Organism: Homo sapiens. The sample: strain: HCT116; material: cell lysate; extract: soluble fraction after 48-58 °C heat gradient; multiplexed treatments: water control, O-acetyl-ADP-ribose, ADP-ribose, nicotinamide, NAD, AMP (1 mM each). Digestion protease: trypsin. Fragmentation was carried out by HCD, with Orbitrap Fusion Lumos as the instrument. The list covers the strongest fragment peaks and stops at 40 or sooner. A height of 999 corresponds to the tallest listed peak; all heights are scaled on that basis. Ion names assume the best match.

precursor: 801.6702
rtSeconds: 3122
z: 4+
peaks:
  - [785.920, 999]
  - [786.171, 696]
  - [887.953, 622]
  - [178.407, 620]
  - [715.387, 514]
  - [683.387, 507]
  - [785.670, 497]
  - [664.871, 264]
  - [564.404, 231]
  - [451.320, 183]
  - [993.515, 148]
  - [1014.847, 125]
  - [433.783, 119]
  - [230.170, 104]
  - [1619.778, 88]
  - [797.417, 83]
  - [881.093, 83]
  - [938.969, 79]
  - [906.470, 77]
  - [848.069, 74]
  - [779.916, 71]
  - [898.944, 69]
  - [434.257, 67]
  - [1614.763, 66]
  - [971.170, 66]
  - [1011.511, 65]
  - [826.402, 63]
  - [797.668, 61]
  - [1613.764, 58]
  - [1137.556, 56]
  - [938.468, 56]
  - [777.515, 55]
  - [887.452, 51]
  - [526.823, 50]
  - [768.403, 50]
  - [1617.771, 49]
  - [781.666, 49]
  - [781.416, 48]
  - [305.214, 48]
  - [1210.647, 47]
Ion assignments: 451.320 -> y1+ +K[TMTpro] | 564.404 -> y2+ +L | 777.515 -> y4+ +NV | 938.468 -> y14++ | 434.257 -> b1+ +[TMTpro]-E | 433.783 -> b2++ +K[TMTpro] | 664.871 -> b6++ | 779.916 -> b8++ +TE | 887.953 -> b10++ +TD | 906.470 -> y14-CH4SO++ | 785.670 -> prec-CH4SO++++ | 797.417 -> prec-NH3++++ | 305.214 -> tag ion | 785.920 -> prec-CH4SO++++ M+1 | 786.171 -> prec-CH4SO++++ M+2 | 797.668 -> prec-NH3++++ M+1 | 938.969 -> y14++ M+1
Putative peptide: [TMTpro]-EK[TMTpro]PSYDTETDPSEGLM[Oxidation]NVLK[TMTpro] + a sodium ion in place of a proton (+21.982 Da) (site open) [40%]
Observed mass: 3202.652 Da